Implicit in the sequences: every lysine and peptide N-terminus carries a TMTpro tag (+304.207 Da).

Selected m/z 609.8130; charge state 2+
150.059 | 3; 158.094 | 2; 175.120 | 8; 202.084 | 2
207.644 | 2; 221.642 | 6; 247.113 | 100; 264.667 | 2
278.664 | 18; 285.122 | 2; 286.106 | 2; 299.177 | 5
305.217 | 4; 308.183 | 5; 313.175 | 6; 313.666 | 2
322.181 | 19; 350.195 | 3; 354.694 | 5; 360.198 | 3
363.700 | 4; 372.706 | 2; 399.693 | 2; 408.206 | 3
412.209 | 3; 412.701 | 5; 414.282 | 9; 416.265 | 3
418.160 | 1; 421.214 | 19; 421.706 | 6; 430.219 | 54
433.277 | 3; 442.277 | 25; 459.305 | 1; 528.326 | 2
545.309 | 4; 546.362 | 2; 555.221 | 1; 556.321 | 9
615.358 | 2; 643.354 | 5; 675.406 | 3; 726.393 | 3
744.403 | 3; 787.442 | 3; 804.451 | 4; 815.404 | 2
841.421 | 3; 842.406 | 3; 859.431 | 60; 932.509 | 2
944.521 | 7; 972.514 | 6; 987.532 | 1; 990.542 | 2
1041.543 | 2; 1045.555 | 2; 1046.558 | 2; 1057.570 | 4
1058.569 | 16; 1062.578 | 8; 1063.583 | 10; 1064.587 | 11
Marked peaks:
- 150.06: y1
- 202.08: NS internal
- 247.11: y2
- 305.22: cleaved tag
- 360.20: y3
- 363.70: b4-H2O²⁺
- 372.71: b4²⁺
- 414.28: a1
- 418.16: NSTD internal
- 421.21: b5-H2O²⁺
- 421.71: b5-NH3²⁺
- 430.22: b5²⁺
- 442.28: b1
- 528.33: a2
- 556.32: b2
- 615.36: a3
- 643.35: b3
- 726.39: b4-H2O
- 744.40: b4
- 841.42: b5-H2O
- 842.41: b5-NH3
- 859.43: b5
- 944.52: a6
- 972.51: b6
Matches:
1. HNSTDLPM	0.99
Modified residues: only the fixed ones
Elemental formula: C45[13C]7H84N12[15N]2O17S
Monoisotopic mass: 1217.6035 Da
Error: +6.5 ppm
Bond coverage: 7 of 7
Organism: Mus musculus
Observed mass: 1217.611 Da
Likely interfering peptide: QLEEQLR, charge 2, m/z 610.36; its peaks: y1 175.12, y3 416.27, y4 545.31, b2 546.36, b3 675.41, y6 787.44, b4 804.45, b5 932.51

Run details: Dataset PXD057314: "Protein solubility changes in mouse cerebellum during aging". Species of origin: Mus musculus. Tissue fractions separated on short gels, in-gel trypsin digestion, TMT 18-plex labelling, pooling, basic pH RP offline fractionation, then nano C18 RP LC-MS/MS (90 min) on Orbitrap Exploris 480 in data-dependent HCD mode. Conditions of this sample: run type: fraction series; material: cerebellum; fraction: 42. Digestion protease: trypsin. Measured on Orbitrap Exploris 480 (HCD).